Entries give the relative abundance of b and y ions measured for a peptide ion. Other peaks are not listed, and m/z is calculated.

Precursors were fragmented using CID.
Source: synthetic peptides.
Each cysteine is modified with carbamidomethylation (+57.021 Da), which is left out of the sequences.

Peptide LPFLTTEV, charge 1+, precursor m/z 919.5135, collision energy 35
348.177	4	y3
358.213	29	b3
449.224	6	y4
471.297	23	b4
572.344	38	b5
673.392	17	b6
802.435	100	b7
806.429	19	y7

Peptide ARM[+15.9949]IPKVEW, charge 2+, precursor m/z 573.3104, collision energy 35
205.097	18	y1
228.146	8	b2
334.140	8	y2
357.210	8	b6^2
375.181	12	b3
406.744	20	b7^2
433.208	8	y3
471.266	100	b8^2
488.265	73	b4
537.792	5	y8^2
561.303	12	y4
585.318	2	b5
658.356	30	y5
713.413	48	b6
812.481	60	b7
918.475	5	y7
941.524	10	b8

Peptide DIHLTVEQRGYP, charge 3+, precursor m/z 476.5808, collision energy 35
279.134	2	y2
340.192	1	b6^2
366.177	1	b3
375.182	3	y6^2
404.714	6	b7^2
424.717	2	y7^2
468.743	2	b8^2
492.257	1	y4
546.793	3	b9^2
575.304	12	b10^2
580.309	2	b5
600.312	3	y10^2
620.315	5	y5
656.836	100	b11^2
679.377	2	b6
749.358	3	y6

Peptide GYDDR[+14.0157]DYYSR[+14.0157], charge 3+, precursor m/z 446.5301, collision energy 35
189.135	3	y1
221.092	10	b2
276.167	5	y2
301.650	1	y4^2
336.119	3	b3
359.164	1	y5^2
368.648	1	b6^2
439.230	10	y3
501.736	6	y7^2
531.712	2	b8^2
559.249	100	y8^2
575.228	1	b9^2
602.293	2	y4
621.263	1	b5
717.320	1	y5
736.290	1	b6

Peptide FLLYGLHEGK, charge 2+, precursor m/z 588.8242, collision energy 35
204.134	6	y2
261.160	49	b2
333.177	7	y3
374.244	22	b3
402.206	6	y7^2
422.739	3	b7^2
458.748	49	y8^2
470.236	18	y4
487.261	4	b8^2
515.771	22	b9^2
537.307	6	b4
583.320	4	y5
640.341	73	y6
707.413	10	b6
803.405	98	y7
844.472	13	b7
916.489	100	y8
973.514	19	b8
1029.573	6	y9
1030.536	9	b9

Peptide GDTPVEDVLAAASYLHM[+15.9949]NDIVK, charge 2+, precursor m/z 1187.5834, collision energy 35
470.225	2	b5
474.292	5	y4
588.335	9	y5
599.267	5	b6
653.827	9	y11^2
714.294	9	b7
724.864	7	y13^2
735.371	16	y6
781.406	5	y14^2
813.362	16	b8
820.402	5	b16^2
830.940	9	y15^2
872.429	30	y7
888.453	7	y16^2
893.919	5	b17^2
926.447	23	b9
950.941	5	b18^2
952.975	14	y17^2
985.514	27	y8
997.484	20	b10
1002.509	14	y18^2
1008.454	9	b19^2
1051.035	43	y19^2
1064.996	5	b20^2
1068.521	30	b11
1101.559	100	y20^2
1114.531	25	b21^2
1139.558	32	b12
1148.577	34	y9
1159.073	20	y21^2
1226.590	9	b13
1235.609	52	y10
1306.646	64	y11
1377.683	55	y12
1389.653	7	b14
1448.720	52	y13
1502.737	14	b15
1561.804	34	y14
1639.796	14	b16
1660.873	16	y15
1775.900	7	y16

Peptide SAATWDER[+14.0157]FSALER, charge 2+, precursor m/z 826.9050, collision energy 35
304.162	1	y2
417.246	3	y3
446.754	21	y7^2
488.283	5	y4
511.275	100	y8^2
568.788	3	y9^2
575.315	12	y5
583.267	3	b10^2
632.267	2	b6
661.828	5	y10^2
675.328	1	b12^2
712.352	5	y11^2
722.383	23	y6
739.849	2	b13^2
747.870	7	y12^2
761.310	3	b7
783.389	3	y13^2
892.500	4	y7
931.427	5	b8
1021.543	3	y8
1078.495	4	b9
1136.569	1	y9
1165.527	4	b10
1236.564	7	b11
1349.648	8	b12
1478.691	27	b13

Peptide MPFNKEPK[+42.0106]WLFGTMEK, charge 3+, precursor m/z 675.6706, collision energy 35
229.101	2	b2
276.155	7	y2
309.657	1	b5^2
356.670	1	y6^2
374.178	2	b6^2
376.169	5	b3
407.196	29	y3
413.212	2	y7^2
422.705	1	b7^2
490.212	3	b4
506.252	4	y8^2
508.244	21	y4
565.265	22	y5
600.797	22	b9^2
618.307	9	b5
639.831	33	y10^2
657.339	55	b10^2
712.333	47	y6
730.873	9	b11^2
747.349	8	b6
759.384	2	b12^2
768.400	3	y12^2
809.908	3	b13^2
825.417	53	y7
844.402	2	b7
875.428	2	b14^2
898.956	35	y14^2
939.950	6	b15^2
947.482	100	y15^2
1011.497	28	y8
1014.508	7	b8
1181.602	1	y9
1200.587	2	b9
1278.655	6	y10
1407.698	1	y11

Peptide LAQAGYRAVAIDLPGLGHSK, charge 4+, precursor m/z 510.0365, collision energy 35
185.128	6	b2
313.187	3	b3
348.195	25	y7^2
384.224	3	b4
404.737	6	y8^2
416.227	1	b8^2
428.225	3	y4
462.251	2	y9^2
465.761	6	b9^2
478.612	2	y14^3
501.280	15	b10^2
518.793	1	y10^2
532.967	2	y15^3
541.309	1	y5
551.974	17	y16^3
554.311	5	y11^2
557.822	4	b11^2
575.653	11	y17^3
598.331	5	y6
604.309	3	b6
615.336	16	b12^2
618.339	100	y18^3
631.011	1	b19^3
639.364	1	y13^2
642.018	23	y19^3
671.878	2	b13^2
695.383	14	y7
827.457	1	y16^2
923.495	1	y9
930.516	2	b9